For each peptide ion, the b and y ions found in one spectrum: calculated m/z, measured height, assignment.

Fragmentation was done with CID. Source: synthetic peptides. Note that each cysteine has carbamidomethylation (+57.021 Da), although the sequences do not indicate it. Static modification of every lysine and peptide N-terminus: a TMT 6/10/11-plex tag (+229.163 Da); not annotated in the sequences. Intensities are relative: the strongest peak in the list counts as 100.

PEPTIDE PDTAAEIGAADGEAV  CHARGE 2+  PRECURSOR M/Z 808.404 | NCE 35
442.250,5 (b2)
490.214,8 (y5)
543.298,10 (b3)
561.251,15 (y6)
614.335,28 (b4)
632.289,5 (y7)
685.372,33 (b5)
689.310,49 (y8)
814.414,31 (b6)
927.498,100 (b7)
931.437,10 (y10)
984.520,15 (b8)
1002.474,5 (y11)
1055.557,41 (b9)
1126.594,38 (b10)
1241.621,18 (b11)
1298.643,3 (b12)
1427.685,3 (b13)

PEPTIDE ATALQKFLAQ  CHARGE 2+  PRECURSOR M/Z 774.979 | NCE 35
301.207,4 (b1)
402.255,4 (b2)
473.292,7 (b3)
536.350,10 (b6++)
586.376,7 (b4)
609.884,57 (b7++)
666.426,78 (b8++)
701.945,100 (b9++)
714.435,5 (b5)
835.524,6 (y5)
963.582,6 (y6)
1071.693,1 (b6)
1076.667,5 (y7)
1147.704,5 (y8)
1248.751,7 (y9)

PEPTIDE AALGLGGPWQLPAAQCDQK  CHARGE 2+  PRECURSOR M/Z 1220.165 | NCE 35
372.244,4 (b2)
376.276,5 (y1)
485.328,8 (b3)
504.334,19 (y2)
542.350,13 (b4)
619.361,3 (y3)
655.434,12 (b5)
712.456,12 (b6)
769.477,14 (b7)
779.392,7 (y4)
787.403,1 (y11++)
835.930,2 (y12++)
864.440,2 (y13++)
866.530,1 (b8)
907.451,7 (y5)
978.004,1 (y16++)
978.488,10 (y6)
1034.546,3 (y17++)
1049.525,5 (y7)
1052.609,10 (b9)
1070.065,7 (y18++)
1146.578,100 (y8)
1180.668,31 (b10)
1259.661,20 (y9)
1293.752,55 (b11)
1387.720,7 (y10)
1390.804,1 (b12)
1461.842,4 (b13)
1532.879,6 (b14)
1573.799,3 (y11)
1660.937,3 (b15)
1670.852,12 (y12)
1727.874,8 (y13)
1784.895,14 (y14)
1820.968,1 (b16)
1897.979,2 (y15)
1935.995,15 (b17)
1955.001,7 (y16)

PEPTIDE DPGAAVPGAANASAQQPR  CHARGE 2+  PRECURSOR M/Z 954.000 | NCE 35
345.197,24 (b1)
499.271,6 (b3)
570.308,13 (b4)
584.297,2 (y12++)
599.326,2 (y5)
633.831,1 (y13++)
641.346,39 (b5)
686.358,5 (y6)
704.868,2 (y15++)
740.414,47 (b6)
757.395,5 (y7)
781.905,5 (y17++)
837.467,2 (b7)
871.438,5 (y8)
894.488,4 (b8)
942.475,3 (y9)
1036.562,1 (b10)
1070.534,2 (y11)
1150.605,5 (b11)
1167.587,100 (y12)
1266.655,13 (y13)
1337.692,10 (y14)
1379.712,1 (b14)
1465.751,2 (y16)
1562.803,30 (y17)
1635.829,2 (b16)

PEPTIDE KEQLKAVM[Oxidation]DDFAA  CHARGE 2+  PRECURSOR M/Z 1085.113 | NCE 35
587.428,9 (b1)
685.250,1 (y6)
693.458,23 (b6++)
716.471,10 (b2)
742.992,47 (b7++)
784.318,9 (y7)
816.510,7 (b8++)
844.529,7 (b3)
855.355,2 (y8)
874.023,79 (b9++)
931.537,100 (b10++)
957.613,9 (b4)
1005.071,38 (b11++)
1040.589,52 (b12++)
1212.613,5 (y9)
1314.871,10 (b5)
1325.697,2 (y10)
1385.908,5 (b6)
1453.756,3 (y11)
1484.977,5 (b7)
1582.798,2 (y12)

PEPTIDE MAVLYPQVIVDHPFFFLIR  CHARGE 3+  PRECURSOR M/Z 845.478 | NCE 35
288.203,1 (y2)
401.287,1 (y3)
421.750,1 (y6++)
432.248,5 (b2)
470.276,4 (y7++)
531.316,14 (b3)
538.806,13 (y8++)
548.355,4 (y4)
596.319,5 (y9++)
644.400,26 (b4)
645.853,15 (y10++)
695.424,8 (y5)
702.395,17 (y11++)
751.930,12 (y12++)
798.445,31 (b12++)
807.464,100 (b5)
815.959,24 (y13++)
864.485,19 (y14++)
904.516,4 (b6)
920.505,12 (b14++)
939.545,75 (y7)
946.017,6 (y15++)
994.039,3 (b15++)
1002.559,9 (y16++)
1032.575,15 (b7)
1052.093,5 (y17++)
1067.573,4 (b16++)
1076.604,31 (y8)
1087.612,9 (y18++)
1124.115,12 (b17++)
1131.643,12 (b8)
1180.658,13 (b18++)
1191.631,25 (y9)
1244.727,8 (b9)
1290.699,22 (y10)
1343.796,4 (b10)
1403.783,14 (y11)
1458.823,15 (b11)
1502.852,3 (y12)
1630.910,1 (y13)

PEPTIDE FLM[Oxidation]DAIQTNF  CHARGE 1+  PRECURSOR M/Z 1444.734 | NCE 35
490.323,14 (b2)
637.358,10 (b3)
752.385,74 (b4)
823.422,52 (b5)
936.506,100 (b6)
955.419,2 (y8)
1064.565,99 (b7)
1068.503,3 (y9)
1165.612,49 (b8)
1279.655,82 (b9)

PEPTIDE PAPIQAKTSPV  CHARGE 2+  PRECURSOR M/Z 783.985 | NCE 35
327.223,1 (b1)
398.260,31 (b2)
403.219,2 (y4)
495.313,2 (b3)
582.879,24 (b7++)
585.358,1 (y9++)
608.397,8 (b4)
633.403,42 (b8++)
676.919,100 (b9++)
725.445,37 (b10++)
736.456,12 (b5)
760.477,15 (y5)
807.493,7 (b6)
831.514,8 (y6)
959.572,11 (y7)
1072.656,2 (y8)
1164.750,1 (b7)
1169.709,50 (y9)
1240.746,7 (y10)
1352.830,1 (b9)

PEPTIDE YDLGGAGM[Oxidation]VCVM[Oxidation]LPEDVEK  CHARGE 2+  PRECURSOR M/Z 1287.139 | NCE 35
376.276,7 (y1)
505.318,11 (y2)
508.260,43 (b2)
604.387,52 (y3)
621.345,11 (b3)
678.366,7 (b4)
719.414,20 (y4)
735.387,13 (b5)
806.425,26 (b6)
848.456,2 (y5)
863.446,15 (b7)
945.509,100 (y6)
948.459,2 (y15++)
976.970,2 (y16++)
1010.481,19 (b8)
1058.593,20 (y7)
1091.026,2 (y18++)
1109.550,19 (b9)
1205.629,37 (y8)
1269.581,33 (b10)
1304.697,15 (y9)
1368.649,19 (b11)
1464.728,26 (y10)
1515.684,19 (b12)
1563.796,11 (y11)
1628.768,43 (b13)
1725.821,2 (b14)
1767.853,7 (y13)
1854.864,6 (b15)
1895.911,9 (y15)
1952.933,9 (y16)
1969.891,17 (b16)

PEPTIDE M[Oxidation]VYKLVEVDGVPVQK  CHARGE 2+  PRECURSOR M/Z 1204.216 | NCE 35
376.276,7 (y1)
377.206,1 (b1)
486.290,1 (y7++)
504.334,8 (y2)
603.403,2 (y3)
639.337,1 (b3)
700.456,100 (y4)
776.446,3 (b9++)
799.524,3 (y5)
804.957,4 (b10++)
854.491,5 (b11++)
856.545,91 (y6)
885.050,1 (y12++)
903.018,2 (b12++)
966.582,4 (y13++)
971.572,16 (y7)
996.595,4 (b4)
1016.116,9 (y14++)
1070.641,17 (y8)
1109.679,6 (b5)
1208.748,2 (b6)
1298.752,10 (y10)
1337.790,11 (b7)
1411.836,6 (y11)
1436.859,7 (b8)
1551.886,40 (b9)
1608.907,3 (b10)
1707.976,27 (b11)
1769.094,2 (y12)
1904.097,2 (b13)
1932.157,2 (y13)

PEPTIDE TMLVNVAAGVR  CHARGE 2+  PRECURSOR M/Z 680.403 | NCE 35
286.679,15 (y6++)
331.209,38 (y3)
343.701,15 (y7++)
393.235,1 (y8++)
402.246,8 (y4)
462.258,45 (b2)
473.283,18 (y5)
572.352,15 (y6)
575.342,86 (b3)
674.411,11 (b4)
686.394,21 (y7)
785.463,69 (y8)
788.454,68 (b5)
887.522,43 (b6)
898.547,52 (y9)
958.559,39 (b7)
1029.596,100 (b8)
1086.618,27 (b9)
1185.686,26 (b10)

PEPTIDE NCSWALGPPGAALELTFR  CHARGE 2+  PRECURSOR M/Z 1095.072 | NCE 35
344.213,3 (b1)
423.235,1 (y3)
504.244,9 (b2)
536.319,13 (y4)
586.327,1 (y11++)
591.276,15 (b3)
665.362,4 (y5)
777.355,40 (b4)
778.446,11 (y6)
848.392,78 (b5)
849.483,21 (y7)
920.520,3 (y8)
923.469,1 (y17++)
961.476,77 (b6)
977.541,8 (y9)
1018.498,64 (b7)
1074.594,17 (y10)
1115.551,2 (b8)
1171.647,72 (y11)
1212.603,3 (b9)
1228.668,100 (y12)
1269.625,2 (b10)
1340.662,6 (b11)
1341.753,41 (y13)
1411.699,5 (b12)
1412.790,33 (y14)
1524.783,6 (b13)
1598.869,10 (y15)
1653.826,7 (b14)
1685.901,7 (y16)
1766.910,1 (b15)
1845.932,3 (y17)

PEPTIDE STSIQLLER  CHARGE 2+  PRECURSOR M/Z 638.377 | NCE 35
304.162,6 (y2)
317.202,16 (b1)
417.246,17 (y3)
418.250,12 (b2)
505.282,26 (b3)
530.330,9 (y4)
618.366,38 (b4)
658.388,19 (y5)
746.425,95 (b5)
771.472,15 (y6)
858.504,31 (y7)
859.509,88 (b6)
959.552,39 (y8)
972.593,56 (b7)
1101.635,100 (b8)